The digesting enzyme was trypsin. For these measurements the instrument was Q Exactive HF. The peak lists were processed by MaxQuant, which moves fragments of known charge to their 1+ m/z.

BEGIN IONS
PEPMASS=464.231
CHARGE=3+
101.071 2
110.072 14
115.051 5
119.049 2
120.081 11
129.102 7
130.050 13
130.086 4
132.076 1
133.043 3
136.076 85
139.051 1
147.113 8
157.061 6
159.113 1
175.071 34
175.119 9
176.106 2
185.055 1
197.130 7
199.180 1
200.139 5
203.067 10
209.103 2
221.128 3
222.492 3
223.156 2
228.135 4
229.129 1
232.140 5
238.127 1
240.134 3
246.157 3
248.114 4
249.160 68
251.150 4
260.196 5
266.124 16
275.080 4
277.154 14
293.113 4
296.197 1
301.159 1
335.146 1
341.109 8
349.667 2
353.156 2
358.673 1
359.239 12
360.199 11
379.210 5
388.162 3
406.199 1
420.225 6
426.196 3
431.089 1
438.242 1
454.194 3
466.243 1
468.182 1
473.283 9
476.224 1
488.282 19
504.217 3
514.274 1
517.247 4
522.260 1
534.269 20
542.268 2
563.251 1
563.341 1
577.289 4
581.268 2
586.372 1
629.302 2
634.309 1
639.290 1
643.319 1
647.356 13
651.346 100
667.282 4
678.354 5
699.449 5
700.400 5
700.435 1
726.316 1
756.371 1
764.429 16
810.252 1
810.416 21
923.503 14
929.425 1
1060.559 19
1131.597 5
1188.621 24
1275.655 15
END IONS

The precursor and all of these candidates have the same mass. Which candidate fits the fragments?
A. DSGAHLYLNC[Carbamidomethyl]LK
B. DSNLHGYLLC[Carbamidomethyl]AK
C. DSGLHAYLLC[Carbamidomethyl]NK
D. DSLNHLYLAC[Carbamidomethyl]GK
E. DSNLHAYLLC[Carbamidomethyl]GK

(A)

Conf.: firm, 99%
Annotation:
136.08  immonium Y
249.16  internal-LY-CO
175.07  a2
1188.62  y10
810.42  y6
534.27  y4
1060.56  y8
266.12  internal-GAH
1275.66  y11
277.15  internal-LY
923.50  y7
110.07  immonium H
647.36  y5
203.07  b2
147.11  y1
129.10  y1-H2O
420.23  y3
379.21  internal-GAHL
1131.60  y9
200.14  internal-LN-CO
260.20  y2
130.09  y1-NH3
228.14  internal-LN
251.15  internal-HL
517.25  y4-NH3
275.08  internal-NC[Carbamidomethyl]
388.16  internal-LNC[Carbamidomethyl]
133.04  immonium C(cam)
209.10  internal-AH
353.16  internal-SGAH
581.27  b6
223.16  internal-HL-CO
468.18  b5
726.32  b7-H2O
563.25  b6-H2O
185.06  b2-H2O